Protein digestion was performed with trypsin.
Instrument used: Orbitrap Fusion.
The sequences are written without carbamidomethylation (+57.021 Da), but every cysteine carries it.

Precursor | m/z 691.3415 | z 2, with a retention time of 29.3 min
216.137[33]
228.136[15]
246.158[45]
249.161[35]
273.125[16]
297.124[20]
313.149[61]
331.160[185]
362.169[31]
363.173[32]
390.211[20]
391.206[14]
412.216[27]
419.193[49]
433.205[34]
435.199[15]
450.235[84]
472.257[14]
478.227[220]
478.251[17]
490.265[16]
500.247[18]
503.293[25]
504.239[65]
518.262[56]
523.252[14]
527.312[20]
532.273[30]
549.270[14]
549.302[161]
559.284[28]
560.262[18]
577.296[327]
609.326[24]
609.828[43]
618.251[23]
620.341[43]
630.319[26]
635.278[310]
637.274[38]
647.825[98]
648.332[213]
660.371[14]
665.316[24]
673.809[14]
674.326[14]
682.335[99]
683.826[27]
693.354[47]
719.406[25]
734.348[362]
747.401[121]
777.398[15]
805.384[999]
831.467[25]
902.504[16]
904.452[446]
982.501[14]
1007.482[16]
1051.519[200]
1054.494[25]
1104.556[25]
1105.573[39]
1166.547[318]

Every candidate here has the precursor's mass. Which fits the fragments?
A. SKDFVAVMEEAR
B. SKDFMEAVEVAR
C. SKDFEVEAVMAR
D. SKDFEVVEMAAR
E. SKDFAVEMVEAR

Selected: A, SKDFVAVMEEAR.

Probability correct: 0.99
Peak assignments: y7 805.384 | y8 904.452 | y6 734.348 | b5 577.296 | y10 1166.547 | y5 635.278 | b4 478.227 | b6 648.332 | y9 1051.519 | b3 331.160 | a5 549.302 | b7 747.401 | precursor-H2O++ 682.335 | y11++ 647.825 | a4 450.235 | y4 504.239 | b3-H2O 313.149 | y2 246.158 | a6 620.341 | internal-DFVA 433.205 | internal-DFV 362.169 | b5-H2O 559.284 | b6-H2O 630.319 | a7 719.406 | y5-NH3 618.251 | internal-KDFV 490.265 | b9 1007.482